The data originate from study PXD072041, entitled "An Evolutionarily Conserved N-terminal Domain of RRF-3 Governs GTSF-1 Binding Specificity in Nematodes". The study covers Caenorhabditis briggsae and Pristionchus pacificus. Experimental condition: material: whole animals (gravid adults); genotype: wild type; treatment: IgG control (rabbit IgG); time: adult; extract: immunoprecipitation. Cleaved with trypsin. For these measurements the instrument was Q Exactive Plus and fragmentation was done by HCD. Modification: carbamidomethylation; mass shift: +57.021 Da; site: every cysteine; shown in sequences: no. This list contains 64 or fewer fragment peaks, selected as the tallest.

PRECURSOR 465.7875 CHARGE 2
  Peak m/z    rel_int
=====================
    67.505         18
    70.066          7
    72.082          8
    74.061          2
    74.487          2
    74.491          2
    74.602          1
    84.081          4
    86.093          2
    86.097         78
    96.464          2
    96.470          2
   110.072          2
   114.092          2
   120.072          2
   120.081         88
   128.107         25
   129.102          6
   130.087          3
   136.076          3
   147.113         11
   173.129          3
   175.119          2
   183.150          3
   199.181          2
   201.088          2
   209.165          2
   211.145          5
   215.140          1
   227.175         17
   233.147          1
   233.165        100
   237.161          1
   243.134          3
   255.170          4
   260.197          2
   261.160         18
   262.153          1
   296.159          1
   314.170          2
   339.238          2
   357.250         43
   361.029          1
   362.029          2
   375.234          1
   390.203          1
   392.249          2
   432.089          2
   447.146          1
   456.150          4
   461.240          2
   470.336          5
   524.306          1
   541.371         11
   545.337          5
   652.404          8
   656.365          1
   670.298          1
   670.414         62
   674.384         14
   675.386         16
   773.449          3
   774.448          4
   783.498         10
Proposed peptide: FIEALPLK
Conf.: 99%
Close rivals: n/a
Modifications: none | Chemical formula: C46H75N9O11 | Monoisotopic mass: 929.5586 Da | Error: +2.0 ppm | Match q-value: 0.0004 | Measured neutral mass: 929.560 Da
Annotated peaks: 70.066: P immonium | 84.081: K-NH3 immonium | 86.097: L/I immonium | 120.081: F immonium | 129.102: y1-H2O | 130.087: y1-NH3 | 147.113: y1 | 183.150: internal LP-CO | 201.088: internal EA | 211.145: internal LP | 215.140: internal IE-CO | 233.165: a2 | 243.134: internal IE | 260.197: y2 | 261.160: b2 | 296.159: internal IEA-H2O | 314.170: internal IEA | 339.238: y3-H2O | 357.250: y3 | 390.203: b3 | 392.249: y7++ | 461.240: b4 | 470.336: y4 | 541.371: y5 | 652.404: y6-H2O | 670.414: y6 | 783.498: y7